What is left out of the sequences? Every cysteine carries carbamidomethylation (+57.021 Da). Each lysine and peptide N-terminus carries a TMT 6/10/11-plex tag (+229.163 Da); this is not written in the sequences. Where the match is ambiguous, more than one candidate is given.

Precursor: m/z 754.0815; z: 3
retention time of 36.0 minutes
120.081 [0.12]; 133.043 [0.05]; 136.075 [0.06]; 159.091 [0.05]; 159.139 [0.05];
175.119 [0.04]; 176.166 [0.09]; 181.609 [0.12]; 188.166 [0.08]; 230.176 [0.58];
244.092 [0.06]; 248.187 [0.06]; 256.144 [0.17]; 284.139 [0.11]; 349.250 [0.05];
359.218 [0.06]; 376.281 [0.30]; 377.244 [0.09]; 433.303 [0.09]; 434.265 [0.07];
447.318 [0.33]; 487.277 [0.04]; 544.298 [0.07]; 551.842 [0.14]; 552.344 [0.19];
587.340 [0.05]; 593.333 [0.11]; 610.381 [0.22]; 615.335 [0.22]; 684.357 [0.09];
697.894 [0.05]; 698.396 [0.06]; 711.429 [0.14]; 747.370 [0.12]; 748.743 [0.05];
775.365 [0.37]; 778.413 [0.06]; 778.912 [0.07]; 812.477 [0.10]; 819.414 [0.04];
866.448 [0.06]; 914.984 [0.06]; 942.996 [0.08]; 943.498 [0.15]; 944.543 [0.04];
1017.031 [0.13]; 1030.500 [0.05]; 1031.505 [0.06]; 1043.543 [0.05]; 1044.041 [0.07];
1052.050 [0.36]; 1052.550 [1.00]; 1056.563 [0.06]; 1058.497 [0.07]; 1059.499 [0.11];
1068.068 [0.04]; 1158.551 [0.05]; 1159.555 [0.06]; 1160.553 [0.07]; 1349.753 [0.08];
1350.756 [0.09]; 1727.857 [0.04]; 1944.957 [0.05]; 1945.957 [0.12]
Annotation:
376.281 → y1 +K
433.303 → y2 +G
593.333 → y3 +C
866.448 → y5 +CL
1158.551 → y7 +YE
377.244 → b1 +F
434.265 → b2 +G
551.842 → b6++
697.894 → b8++ +YE
942.996 → b12++
349.250 → a1
120.081 → immonium F
133.043 → immonium C(cam)
136.075 → immonium Y
552.344 → b6++ iso1
698.396 → b8++ iso1
943.498 → b12++ iso1
1159.555 → y7 iso1
1160.553 → y7 iso2
Putative IDs:
- FGPVKDYECLCGK, probability 99%
Mods: only the fixed ones | Precursor mass error: +10.0 ppm | Backbone bonds with an ion: 7 of 12 | Protein match: DNA-directed RNA polymerase subunit beta' (rpoC, P0A8T8) | Residues: 62-74 | Residues the ladder does not order: P3-D6, Y7-E8, C9-L10

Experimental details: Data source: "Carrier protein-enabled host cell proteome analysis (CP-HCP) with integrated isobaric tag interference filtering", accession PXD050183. The sample was prepared from Escherichia coli. Experimental condition: strain: DH5-alpha; material: cell lysate digest; medium: LB broth. Digestion enzyme: trypsin. For these measurements the instrument was Orbitrap Fusion and fragmentation was done by HCD.